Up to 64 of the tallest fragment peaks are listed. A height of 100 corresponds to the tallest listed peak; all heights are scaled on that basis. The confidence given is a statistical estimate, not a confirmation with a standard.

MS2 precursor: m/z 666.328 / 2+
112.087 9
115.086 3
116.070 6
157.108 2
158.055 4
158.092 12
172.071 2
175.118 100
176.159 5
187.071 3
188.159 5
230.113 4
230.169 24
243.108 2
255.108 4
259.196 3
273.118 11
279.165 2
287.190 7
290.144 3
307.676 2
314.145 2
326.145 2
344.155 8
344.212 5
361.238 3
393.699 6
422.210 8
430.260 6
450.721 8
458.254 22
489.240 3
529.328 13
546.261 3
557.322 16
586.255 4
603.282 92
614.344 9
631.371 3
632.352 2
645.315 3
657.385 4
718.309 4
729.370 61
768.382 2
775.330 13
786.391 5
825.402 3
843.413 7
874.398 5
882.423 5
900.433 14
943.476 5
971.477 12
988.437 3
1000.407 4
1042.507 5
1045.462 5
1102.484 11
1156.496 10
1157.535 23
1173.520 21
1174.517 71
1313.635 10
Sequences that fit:
1. [+229.1629]-GGNVGDGGGAADR | firm
Mods: a TMT 6/10/11-plex tag on the N-terminus
Calculated mass: 1330.6428 Da
Matched intensity: 72%
Species: Nematostella vectensis
Ions assigned: 175.118 = y1; 290.144 = y2; 489.240 = y5; 546.261 = y6; 603.282 = y7; 718.309 = y8; 775.330 = y9; 874.398 = y10; 988.437 = y11; 1045.462 = y12; 287.190 = b1; 344.212 = b2; 458.254 = b3; 557.322 = b4; 614.344 = b5; 729.370 = b6; 786.391 = b7; 843.413 = b8; 900.433 = b9; 971.477 = b10; 1042.507 = b11; 1157.535 = b12; 157.108 = y1-H2O; 158.092 = y1-NH3; 273.118 = y2-NH3; 344.155 = y3-NH3; 586.255 = y7-NH3; 768.382 = b7-H2O; 825.402 = b8-H2O; 882.423 = b9-H2O; 259.196 = a1; 430.260 = a3; 529.328 = a4; 943.476 = a10; 172.071 = GN internal; 187.071 = AD internal; 243.108 = GGGA internal; 112.087 = immonium R-NH3; 230.169 = tag ion

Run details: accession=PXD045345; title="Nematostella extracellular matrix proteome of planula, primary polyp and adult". Sample source (organism): Nematostella vectensis. Sample conditions: material: decellularized mesoglea (extracellular matrix). Digestion of the proteins employed trypsin. Instrument of acquisition: Q Exactive.